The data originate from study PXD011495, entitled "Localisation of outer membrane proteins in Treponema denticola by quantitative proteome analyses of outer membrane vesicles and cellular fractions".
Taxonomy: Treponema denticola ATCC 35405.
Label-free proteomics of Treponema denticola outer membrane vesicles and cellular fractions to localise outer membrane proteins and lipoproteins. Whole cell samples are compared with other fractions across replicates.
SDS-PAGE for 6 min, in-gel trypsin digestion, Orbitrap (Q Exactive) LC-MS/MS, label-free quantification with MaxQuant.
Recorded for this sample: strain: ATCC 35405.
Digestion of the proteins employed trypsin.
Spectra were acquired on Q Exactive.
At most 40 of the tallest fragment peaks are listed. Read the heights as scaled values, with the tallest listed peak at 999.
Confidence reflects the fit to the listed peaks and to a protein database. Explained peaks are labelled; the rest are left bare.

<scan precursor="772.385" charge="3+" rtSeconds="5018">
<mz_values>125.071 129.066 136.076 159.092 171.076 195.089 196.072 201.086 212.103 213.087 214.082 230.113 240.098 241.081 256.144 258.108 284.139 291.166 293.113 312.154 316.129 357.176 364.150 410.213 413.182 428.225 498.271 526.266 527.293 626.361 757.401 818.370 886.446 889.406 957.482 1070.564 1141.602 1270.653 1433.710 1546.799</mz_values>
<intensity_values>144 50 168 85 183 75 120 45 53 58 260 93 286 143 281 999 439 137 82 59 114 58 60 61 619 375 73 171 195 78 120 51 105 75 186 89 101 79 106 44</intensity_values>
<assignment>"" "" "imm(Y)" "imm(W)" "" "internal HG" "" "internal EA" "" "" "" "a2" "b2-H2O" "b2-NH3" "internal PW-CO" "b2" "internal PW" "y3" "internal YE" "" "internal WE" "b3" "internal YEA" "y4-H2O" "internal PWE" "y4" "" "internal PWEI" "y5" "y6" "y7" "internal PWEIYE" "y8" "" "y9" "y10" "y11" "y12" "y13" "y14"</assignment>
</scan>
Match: [Acetyl]-TNVPWEIYEALAEMVVHGSK
Confidence: 0.85
Modifications: acetylation on the N-terminus | Formula: C105H159N25O32S | Matched intensity: 84% | Bond coverage: 14 of 19 | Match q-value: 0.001 | Source protein: Lipoprotein, putative (TDE_1072, Q73NT0) | Location: 630-649 | Species: Treponema denticola